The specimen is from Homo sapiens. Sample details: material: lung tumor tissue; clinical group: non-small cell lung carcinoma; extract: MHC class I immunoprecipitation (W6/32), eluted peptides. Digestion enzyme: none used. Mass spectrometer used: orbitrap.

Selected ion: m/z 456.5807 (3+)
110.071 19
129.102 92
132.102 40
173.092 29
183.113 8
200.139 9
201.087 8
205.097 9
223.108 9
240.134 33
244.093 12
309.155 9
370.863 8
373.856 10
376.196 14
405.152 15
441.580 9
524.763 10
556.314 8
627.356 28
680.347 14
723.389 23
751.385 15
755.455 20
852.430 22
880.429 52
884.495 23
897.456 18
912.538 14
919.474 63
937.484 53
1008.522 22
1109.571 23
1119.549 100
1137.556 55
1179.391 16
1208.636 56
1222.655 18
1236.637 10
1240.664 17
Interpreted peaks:
imm(H)	110.071
y1	132.102
a2	173.092
b2	201.087
b6(2+)	376.196
a6	723.389
b6	751.385
a7	852.430
b7	880.429
b8	1008.522
a9	1109.571
b9-H2O	1119.549
b9	1137.556
a10	1208.636
b10	1236.637
Matches: {"AEKREHEKEVL": 0.99}
Modifications: none; Chemical formula: C58H98N18O20; Theoretical neutral mass: 1366.7205 Da; Precursor error: -0.2 ppm; Matched intensity: 48%; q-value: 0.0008; Species: Homo sapiens; Observed mass: 1366.720 Da; Order taken from the database: A1-E2, K3-H6
Probably co-isolated: KENLEKTRHTL (3+), giving y5 627.356, y6 755.455, y7 884.495, y10 1240.664